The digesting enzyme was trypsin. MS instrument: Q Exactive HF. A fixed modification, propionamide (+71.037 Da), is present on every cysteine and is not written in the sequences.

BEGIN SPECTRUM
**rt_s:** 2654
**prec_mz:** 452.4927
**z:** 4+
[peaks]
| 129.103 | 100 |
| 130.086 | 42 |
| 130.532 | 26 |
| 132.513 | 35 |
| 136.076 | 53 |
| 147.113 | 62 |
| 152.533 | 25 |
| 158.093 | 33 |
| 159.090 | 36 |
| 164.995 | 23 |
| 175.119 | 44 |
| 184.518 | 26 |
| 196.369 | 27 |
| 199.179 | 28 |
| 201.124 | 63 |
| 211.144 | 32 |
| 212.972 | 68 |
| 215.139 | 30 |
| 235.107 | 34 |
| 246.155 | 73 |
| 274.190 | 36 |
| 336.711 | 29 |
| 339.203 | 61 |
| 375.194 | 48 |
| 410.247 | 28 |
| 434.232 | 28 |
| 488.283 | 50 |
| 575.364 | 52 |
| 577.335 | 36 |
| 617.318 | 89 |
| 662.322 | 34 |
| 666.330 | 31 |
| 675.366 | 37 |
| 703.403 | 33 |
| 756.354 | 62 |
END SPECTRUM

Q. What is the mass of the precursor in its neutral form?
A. The calculation (m/z − 1.00728) × 4 returns 1805.942 Da.

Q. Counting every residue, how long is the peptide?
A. Residue count: 15.

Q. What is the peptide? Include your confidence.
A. KIHPVPFNQEELEAR [0.99]

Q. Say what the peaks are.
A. 158.093 y1-NH3; 175.119 y1; 246.155 y2; 336.711 b6++; 375.194 y3; 410.247 b7++; 488.283 y4; 575.364 b5; 617.318 y5; 666.330 y11++

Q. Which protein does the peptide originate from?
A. UDP glycosyltransferase 1 family polypeptide A4 (UGT1A4, Q3HUQ6), residues 8 to 22 (not unique: other genes encoding it, 1).

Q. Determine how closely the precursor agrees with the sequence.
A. Calculation gives m/z 452.4929, hence an error of -0.4 ppm.